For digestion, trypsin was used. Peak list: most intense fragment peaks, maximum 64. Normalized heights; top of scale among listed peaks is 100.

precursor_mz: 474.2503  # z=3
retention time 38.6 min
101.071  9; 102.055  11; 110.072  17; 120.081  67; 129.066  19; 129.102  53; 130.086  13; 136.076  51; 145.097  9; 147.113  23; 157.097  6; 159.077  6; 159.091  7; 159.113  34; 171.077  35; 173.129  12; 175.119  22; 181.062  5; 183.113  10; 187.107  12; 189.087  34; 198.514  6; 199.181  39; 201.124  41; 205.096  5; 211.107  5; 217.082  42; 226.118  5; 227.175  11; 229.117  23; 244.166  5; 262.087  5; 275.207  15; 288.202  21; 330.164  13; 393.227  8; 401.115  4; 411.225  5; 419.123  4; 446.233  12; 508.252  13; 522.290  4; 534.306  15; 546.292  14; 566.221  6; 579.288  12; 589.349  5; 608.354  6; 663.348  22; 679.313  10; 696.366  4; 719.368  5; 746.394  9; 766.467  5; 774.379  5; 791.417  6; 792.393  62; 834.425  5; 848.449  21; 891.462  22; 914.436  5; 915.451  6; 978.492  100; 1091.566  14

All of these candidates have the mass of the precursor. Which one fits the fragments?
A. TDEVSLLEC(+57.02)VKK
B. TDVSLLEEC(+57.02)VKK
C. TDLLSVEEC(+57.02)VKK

Answer: C
Compare the matched b and y ions: 5 for A, 6 for B and 12 for C.

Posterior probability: 99%
Marked peaks:
102.055 → imm(E)
129.102 → y1-H2O
130.086 → y1-NH3
147.113 → y1
189.087 → a2
217.082 → b2
275.207 → y2
330.164 → b3
401.115 → internal EEC(+57.02)-H2O
419.123 → internal EEC(+57.02)
446.233 → y7(2+)
534.306 → y4
546.292 → y9(2+)
663.348 → y5
774.379 → y6-H2O
792.393 → y6
891.462 → y7
978.492 → y8
1091.566 → y9